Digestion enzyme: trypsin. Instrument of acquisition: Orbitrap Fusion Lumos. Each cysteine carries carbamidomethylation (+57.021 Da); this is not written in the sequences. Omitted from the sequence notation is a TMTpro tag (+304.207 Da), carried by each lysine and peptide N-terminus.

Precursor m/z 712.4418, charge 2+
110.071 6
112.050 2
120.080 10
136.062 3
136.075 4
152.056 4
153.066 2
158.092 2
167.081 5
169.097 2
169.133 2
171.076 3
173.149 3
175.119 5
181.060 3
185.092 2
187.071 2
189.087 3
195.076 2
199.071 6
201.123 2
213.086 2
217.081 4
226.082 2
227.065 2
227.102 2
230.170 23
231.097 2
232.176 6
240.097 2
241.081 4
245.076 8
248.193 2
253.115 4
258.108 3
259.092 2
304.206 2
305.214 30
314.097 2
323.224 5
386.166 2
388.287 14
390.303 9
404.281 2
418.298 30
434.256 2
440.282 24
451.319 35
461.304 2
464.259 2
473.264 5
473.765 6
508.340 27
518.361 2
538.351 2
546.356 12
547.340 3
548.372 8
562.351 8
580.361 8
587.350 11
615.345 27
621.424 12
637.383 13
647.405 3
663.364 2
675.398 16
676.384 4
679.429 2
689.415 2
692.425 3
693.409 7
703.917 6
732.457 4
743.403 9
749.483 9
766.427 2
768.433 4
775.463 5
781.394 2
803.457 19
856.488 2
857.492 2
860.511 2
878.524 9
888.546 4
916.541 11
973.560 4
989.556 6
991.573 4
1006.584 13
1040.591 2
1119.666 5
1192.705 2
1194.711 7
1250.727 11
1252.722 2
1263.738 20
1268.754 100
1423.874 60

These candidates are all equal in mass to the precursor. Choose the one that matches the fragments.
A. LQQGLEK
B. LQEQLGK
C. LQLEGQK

The answer is B.

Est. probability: 99%
Peaks accounted for: tag ion (305.214), int(QEQ) (386.166), a1 (390.303), b1 (418.298), y1 (451.319), y2 (508.340), a2 (518.361), b2 (546.356), y3 (621.424), a3 (647.405), b3 (675.398), y4-NH3 (732.457), y4 (749.483), a4 (775.463), b4 (803.457), y5-H2O (860.511), y5 (878.524), a5 (888.546), b5 (916.541), b6 (973.560), y6-NH3 (989.556), y6 (1006.584), p (1423.874)